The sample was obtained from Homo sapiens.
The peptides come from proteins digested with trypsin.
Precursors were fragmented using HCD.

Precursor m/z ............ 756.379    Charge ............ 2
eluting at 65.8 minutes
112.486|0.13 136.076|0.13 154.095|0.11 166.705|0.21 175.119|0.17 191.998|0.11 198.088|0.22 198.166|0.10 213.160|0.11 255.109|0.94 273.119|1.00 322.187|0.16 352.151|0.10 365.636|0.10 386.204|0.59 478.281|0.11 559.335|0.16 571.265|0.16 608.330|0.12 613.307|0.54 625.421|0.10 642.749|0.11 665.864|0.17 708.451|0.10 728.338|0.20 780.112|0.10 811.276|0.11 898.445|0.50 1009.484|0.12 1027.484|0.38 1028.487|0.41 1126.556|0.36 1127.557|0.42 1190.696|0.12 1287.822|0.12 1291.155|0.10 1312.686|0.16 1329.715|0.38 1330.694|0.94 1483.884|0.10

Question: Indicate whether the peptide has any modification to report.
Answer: Yes; carbamylation on the N-terminus.

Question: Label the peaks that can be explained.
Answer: immonium Y at 136.076, y1 at 175.119, b2-H2O at 198.088, int. LV at 213.160, b3-H2O at 255.109, b3 at 273.119, y2 at 322.187, b4 at 386.204, y4 at 613.307, y5 at 728.338, y7 at 898.445, y8-H2O at 1009.484, y8 at 1027.484, y8 isotope at 1028.487, y9 at 1126.556, y9 isotope at 1127.557

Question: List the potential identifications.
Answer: [Carbamyl]-ATGLVEGLDYQFR (very high, 99%)